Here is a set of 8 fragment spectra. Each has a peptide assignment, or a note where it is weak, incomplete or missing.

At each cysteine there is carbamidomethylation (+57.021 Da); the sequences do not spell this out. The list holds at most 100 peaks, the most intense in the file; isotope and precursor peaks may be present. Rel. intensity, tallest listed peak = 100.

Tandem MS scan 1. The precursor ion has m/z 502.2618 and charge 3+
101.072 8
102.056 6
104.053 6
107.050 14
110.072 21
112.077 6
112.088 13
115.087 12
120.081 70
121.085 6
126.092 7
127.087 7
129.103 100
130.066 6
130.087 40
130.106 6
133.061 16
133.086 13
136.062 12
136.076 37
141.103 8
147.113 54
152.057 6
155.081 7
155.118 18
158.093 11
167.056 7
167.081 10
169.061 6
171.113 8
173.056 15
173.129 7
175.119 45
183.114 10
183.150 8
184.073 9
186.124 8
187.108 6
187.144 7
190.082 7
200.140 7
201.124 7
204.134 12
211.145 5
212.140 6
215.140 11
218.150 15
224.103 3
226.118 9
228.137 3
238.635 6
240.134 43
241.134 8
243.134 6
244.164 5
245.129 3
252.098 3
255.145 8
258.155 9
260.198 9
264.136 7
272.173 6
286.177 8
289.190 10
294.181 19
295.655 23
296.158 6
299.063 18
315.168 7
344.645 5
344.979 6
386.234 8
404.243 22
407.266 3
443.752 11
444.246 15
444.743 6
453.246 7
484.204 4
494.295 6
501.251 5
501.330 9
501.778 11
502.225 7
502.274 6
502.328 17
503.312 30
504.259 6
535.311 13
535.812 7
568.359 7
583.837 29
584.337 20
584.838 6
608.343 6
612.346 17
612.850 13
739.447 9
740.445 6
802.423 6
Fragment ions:
y1: 175.12
y7: 739.45
y10++: 535.31
y11++: 583.84
y12++: 612.35
y1-NH3: 158.09
b2-H3PO4: 183.11
b3-H3PO4: 240.13
immonium R-NH3: 112.09
y10++ isotope: 535.81
y11++ isotope: 584.34
y11++ 2nd isotope: 584.84
y12++ isotope: 612.85
y7 isotope: 740.45
Candidate sequences: {"S[Phospho]LGPSSRPPVTGLR via the M+1 peak": "90%"}

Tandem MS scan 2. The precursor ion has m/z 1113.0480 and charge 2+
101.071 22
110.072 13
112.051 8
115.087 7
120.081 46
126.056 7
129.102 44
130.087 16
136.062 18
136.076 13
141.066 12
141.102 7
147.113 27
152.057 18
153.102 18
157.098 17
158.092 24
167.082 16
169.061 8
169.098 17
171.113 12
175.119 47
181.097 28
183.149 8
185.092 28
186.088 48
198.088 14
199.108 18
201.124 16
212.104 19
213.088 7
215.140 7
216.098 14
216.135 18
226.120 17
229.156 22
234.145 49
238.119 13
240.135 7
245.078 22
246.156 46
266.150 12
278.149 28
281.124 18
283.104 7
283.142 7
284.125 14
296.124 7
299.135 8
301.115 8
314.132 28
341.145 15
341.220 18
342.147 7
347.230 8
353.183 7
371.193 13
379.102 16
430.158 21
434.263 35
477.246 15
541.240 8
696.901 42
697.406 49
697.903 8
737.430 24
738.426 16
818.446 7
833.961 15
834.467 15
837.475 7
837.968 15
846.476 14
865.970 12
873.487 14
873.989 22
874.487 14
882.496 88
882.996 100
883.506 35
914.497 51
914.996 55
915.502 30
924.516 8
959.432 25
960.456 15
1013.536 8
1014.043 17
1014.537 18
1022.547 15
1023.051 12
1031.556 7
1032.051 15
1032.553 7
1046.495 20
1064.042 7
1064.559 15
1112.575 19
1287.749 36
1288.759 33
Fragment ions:
y1: 147.11
y2: 234.15
y3: 347.23
y4: 434.26
y12: 1287.75
y16++: 865.97
y17++: 914.50
b2: 216.10
y1-H2O: 129.10
y1-NH3: 130.09
y2-H2O: 216.14
y17-CH4SO++: 882.50
b2-H2O: 198.09
b3-H3PO4: 299.14
b3-H2O: 379.10
a1: 101.07
int. PPM[Oxidation]: 342.15
immonium F: 120.08
y17-CH4SO++ isotope: 883.00
y17++ isotope: 915.00
y17++ 2nd isotope: 915.50
y12 isotope: 1288.76
Candidate sequences: {"QST[Phospho]PPM[Oxidation]AQPTRPVFGVSLSK via the M+1 peak": "95%", "QS[Phospho]TPPM[Oxidation]AQPTRPVFGVSLSK via the M+1 peak": "5%"}
Too few site-determining ions to place the modification firmly.

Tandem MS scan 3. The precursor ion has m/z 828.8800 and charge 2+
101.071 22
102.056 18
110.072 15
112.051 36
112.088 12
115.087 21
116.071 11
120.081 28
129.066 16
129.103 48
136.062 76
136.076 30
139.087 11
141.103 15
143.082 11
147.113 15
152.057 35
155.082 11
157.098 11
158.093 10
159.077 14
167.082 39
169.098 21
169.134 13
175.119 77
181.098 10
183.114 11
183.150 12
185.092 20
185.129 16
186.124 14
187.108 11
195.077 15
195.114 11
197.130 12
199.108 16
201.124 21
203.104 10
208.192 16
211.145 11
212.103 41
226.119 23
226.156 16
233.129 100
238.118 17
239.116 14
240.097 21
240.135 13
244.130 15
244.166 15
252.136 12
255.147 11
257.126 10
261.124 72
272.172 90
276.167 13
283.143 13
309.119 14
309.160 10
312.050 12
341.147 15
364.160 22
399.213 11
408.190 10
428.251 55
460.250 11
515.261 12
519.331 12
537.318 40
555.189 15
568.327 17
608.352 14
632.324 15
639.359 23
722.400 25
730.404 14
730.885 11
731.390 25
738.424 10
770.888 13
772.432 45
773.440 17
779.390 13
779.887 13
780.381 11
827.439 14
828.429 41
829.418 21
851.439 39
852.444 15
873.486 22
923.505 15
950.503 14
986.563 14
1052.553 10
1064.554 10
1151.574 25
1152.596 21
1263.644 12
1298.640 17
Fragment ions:
y1: 175.12
y2: 276.17
y7: 772.43
y8: 873.49
y9: 986.56
b2: 257.13
y1-NH3: 158.09
b2-H2O: 239.12
b2-NH3: 240.10
a1: 101.07
prec-H3PO4++: 779.39
immonium R-NH3: 112.09
y7 isotope: 773.44
prec-H3PO4++ isotope: 779.89
Candidate sequences: {"QQS[Phospho]MDITPATLNTR via the M+1 peak": "75%"}

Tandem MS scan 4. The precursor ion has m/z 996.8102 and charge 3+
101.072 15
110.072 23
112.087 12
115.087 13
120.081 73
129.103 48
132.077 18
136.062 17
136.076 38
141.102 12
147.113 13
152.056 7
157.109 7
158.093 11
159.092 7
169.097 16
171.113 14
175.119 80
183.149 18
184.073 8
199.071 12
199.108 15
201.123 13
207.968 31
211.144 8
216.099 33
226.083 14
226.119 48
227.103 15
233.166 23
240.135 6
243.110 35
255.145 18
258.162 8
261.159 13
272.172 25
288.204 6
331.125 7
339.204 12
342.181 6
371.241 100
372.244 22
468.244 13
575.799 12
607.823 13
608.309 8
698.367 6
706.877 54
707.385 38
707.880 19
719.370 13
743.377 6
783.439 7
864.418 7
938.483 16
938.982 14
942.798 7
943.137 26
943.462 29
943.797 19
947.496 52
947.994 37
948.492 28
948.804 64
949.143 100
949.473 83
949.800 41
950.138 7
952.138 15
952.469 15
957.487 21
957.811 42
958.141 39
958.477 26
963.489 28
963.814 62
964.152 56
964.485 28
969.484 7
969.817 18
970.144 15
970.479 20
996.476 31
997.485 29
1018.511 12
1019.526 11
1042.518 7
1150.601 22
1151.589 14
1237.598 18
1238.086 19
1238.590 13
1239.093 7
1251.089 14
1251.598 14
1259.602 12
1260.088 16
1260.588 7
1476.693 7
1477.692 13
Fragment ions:
y1: 175.12
y2: 272.17
y3: 371.24
y7: 783.44
y11++: 607.82
y13++: 706.88
b7: 743.38
b23++: 1251.09
y1-H2O: 157.11
y1-NH3: 158.09
y2-NH3: 255.15
y13-NH3++: 698.37
y24-H3PO4++: 1260.09
b2-NH3++: 120.08
b14-H3PO4: 1476.69
b24-H3PO4++: 1259.60
prec-H3PO4+++: 963.49
immonium Q: 101.07
immonium R-NH3: 112.09
y3 isotope: 372.24
y13++ isotope: 707.39
b23++ isotope: 1251.60
y24-H3PO4++ isotope: 1260.59
b14-H3PO4 isotope: 1477.69
Candidate sequences: {"RVNSSQAFSNSNTT[Phospho]PTSSTRPSLDVPR via the M+2 peak": "50%", "RVNSSQAFSNS[Phospho]NTTPTSSTRPSLDVPR via the M+2 peak": "25%", "RVNSSQAFSNSNT[Phospho]TPTSSTRPSLDVPR via the M+2 peak": "10%"}
Too few site-determining ions to place the modification firmly.

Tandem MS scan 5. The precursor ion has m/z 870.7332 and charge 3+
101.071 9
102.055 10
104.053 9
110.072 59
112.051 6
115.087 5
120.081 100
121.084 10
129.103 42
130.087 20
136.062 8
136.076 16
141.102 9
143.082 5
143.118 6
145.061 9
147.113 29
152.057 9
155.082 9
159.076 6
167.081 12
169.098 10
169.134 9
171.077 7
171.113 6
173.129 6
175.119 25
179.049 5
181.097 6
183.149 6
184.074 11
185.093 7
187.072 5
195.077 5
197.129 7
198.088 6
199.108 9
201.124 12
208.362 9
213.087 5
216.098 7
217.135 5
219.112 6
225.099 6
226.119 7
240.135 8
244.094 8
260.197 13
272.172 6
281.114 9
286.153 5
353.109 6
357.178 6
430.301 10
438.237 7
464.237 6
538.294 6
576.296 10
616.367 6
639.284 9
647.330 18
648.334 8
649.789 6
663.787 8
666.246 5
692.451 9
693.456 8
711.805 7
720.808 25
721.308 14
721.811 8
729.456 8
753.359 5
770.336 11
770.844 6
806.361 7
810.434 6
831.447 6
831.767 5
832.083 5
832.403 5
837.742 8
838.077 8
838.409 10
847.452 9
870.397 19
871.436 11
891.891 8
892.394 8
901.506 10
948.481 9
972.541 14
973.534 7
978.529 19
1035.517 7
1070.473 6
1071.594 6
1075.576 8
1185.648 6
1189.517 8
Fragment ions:
y1: 147.11
y2: 260.20
y4: 430.30
y6: 616.37
y7: 729.46
y9: 901.51
y10: 972.54
y11: 1071.59
y12: 1185.65
y1-H2O: 129.10
y1-NH3: 130.09
b2-H3PO4: 184.07
b6-H3PO4: 639.28
b12-H3PO4: 1189.52
b13-H3PO4++: 663.79
b14-H3PO4++: 720.81
b15-H3PO4++: 770.34
b18-H3PO4++: 891.89
prec-H3PO4+++: 837.74
prec+++: 870.40
int. AGD: 244.09
int. AGDI: 357.18
immonium E: 102.06
immonium H: 110.07
b14-H3PO4++ isotope: 721.31
b14-H3PO4++ 2nd isotope: 721.81
b15-H3PO4++ isotope: 770.84
prec-H3PO4+++ isotope: 838.08
prec-H3PO4+++ 2nd isotope: 838.41
b18-H3PO4++ isotope: 892.39
Candidate sequences: {"S[Phospho]NSRPDTSSSTSHNVAGDIGEGLIK via the M+1 peak": "80%", "SNS[Phospho]RPDTSSSTSHNVAGDIGEGLIK via the M+1 peak": "15%"}
Too few site-determining ions to place the modification firmly.

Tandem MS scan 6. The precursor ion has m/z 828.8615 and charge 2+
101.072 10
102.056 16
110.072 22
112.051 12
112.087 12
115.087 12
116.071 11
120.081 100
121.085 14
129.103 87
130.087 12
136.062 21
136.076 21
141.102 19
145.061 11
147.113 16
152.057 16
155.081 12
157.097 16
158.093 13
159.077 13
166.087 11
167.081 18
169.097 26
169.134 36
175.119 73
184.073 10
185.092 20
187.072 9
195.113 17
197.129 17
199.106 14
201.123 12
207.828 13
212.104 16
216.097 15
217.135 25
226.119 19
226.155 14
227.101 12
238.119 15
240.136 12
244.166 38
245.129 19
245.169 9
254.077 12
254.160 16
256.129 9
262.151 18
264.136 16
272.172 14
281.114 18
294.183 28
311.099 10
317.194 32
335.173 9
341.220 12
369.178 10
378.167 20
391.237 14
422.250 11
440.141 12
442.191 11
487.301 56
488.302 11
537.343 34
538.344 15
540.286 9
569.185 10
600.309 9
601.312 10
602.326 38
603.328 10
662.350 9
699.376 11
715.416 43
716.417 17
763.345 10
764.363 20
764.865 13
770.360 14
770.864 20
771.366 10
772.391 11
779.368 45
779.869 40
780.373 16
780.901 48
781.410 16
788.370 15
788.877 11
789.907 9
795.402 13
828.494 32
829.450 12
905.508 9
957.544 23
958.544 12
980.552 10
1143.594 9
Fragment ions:
y1: 175.12
y5: 487.30
y6: 602.33
y7: 715.42
y9: 957.54
y11: 1143.59
b2: 145.06
y1-NH3: 158.09
immonium E: 102.06
immonium R-NH3: 112.09
y5 isotope: 488.30
y6 isotope: 603.33
y7 isotope: 716.42
y9 isotope: 958.54
Candidate sequences: {"SGSS[Phospho]DGEEIIDGAALR": "55%", "SGS[Phospho]SDGEEIIDGAALR": "20%", "S[Phospho]GSSDGEEIIDGAALR": "5%"}
Too few site-determining ions to place the modification firmly.

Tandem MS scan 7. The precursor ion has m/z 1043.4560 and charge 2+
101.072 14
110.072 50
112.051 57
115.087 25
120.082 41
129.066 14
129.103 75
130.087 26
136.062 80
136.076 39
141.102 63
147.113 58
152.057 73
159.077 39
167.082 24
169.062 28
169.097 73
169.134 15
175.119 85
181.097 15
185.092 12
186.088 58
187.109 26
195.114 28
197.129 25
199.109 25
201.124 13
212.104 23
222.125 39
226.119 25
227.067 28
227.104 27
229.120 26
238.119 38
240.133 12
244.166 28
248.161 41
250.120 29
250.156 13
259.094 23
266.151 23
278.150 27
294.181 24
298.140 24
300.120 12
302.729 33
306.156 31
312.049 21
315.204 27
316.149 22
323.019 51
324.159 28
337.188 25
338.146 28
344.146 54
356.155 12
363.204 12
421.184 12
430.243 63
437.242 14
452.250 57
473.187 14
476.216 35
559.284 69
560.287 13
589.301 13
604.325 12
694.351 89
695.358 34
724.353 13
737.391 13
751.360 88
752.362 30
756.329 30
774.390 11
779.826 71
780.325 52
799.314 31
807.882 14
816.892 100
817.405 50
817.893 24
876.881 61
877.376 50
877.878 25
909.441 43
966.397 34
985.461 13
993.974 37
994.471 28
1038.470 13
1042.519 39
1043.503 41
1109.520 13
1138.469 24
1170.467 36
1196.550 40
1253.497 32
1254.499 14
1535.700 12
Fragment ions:
y1: 147.11
y2: 248.16
y4: 452.25
y7: 751.36
y9: 909.44
y10: 1038.47
y11: 1109.52
y12: 1196.55
y15: 1535.70
y16++: 816.89
b2: 186.09
y1-H2O: 129.10
y1-NH3: 130.09
y16-H2O++: 807.88
b2-NH3: 169.06
b4-H3PO4: 356.16
int. PSD: 300.12
int. PPEL: 437.24
immonium Q: 101.07
immonium F: 120.08
y7 isotope: 752.36
Candidate sequences: {"GQST[Phospho]PPELSAEGTPSDGFTK": "70%", "GQS[Phospho]TPPELSAEGTPSDGFTK": "25%"}
Too few site-determining ions to place the modification firmly.

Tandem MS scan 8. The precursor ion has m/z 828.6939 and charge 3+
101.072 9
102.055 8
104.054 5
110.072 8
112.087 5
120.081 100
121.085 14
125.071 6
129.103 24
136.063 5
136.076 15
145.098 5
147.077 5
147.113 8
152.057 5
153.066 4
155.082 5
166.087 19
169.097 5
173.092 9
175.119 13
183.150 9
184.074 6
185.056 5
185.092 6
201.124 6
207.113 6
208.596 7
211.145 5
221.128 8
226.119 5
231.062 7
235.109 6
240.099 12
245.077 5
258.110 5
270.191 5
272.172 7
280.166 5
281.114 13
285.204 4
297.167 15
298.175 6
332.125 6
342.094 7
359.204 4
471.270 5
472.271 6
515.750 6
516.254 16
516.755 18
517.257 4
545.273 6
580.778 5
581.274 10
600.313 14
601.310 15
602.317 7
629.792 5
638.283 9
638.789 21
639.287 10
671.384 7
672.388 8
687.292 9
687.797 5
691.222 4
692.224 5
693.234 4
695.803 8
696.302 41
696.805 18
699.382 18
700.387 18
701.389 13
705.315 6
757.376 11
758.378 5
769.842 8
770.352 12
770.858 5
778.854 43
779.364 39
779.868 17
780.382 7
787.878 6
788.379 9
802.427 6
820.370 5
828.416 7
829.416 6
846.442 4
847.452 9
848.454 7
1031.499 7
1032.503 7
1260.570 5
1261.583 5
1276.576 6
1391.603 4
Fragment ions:
y1: 175.12
y2: 272.17
y3: 359.20
y5: 545.27
y8: 820.37
b2: 270.19
immonium E: 102.06
immonium M: 104.05
immonium R-NH3: 112.09
Candidate sequences: {"RLPS[Phospho]PISEVGGDMEDSGMGESPR via the M+1 peak": "35%", "RLPSPIS[Phospho]EVGGDMEDSGMGESPR via the M+1 peak": "15%"}
Too few site-determining ions to place the modification firmly.

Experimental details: The sample was obtained from Neurospora crassa. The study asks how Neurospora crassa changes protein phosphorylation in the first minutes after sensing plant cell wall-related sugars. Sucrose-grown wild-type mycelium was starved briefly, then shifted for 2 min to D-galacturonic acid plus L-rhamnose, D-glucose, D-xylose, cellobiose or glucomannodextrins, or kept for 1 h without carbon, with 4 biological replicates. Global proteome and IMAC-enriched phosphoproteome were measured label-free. Proteolytic enzyme: trypsin. MS/MS acquired on Q Exactive.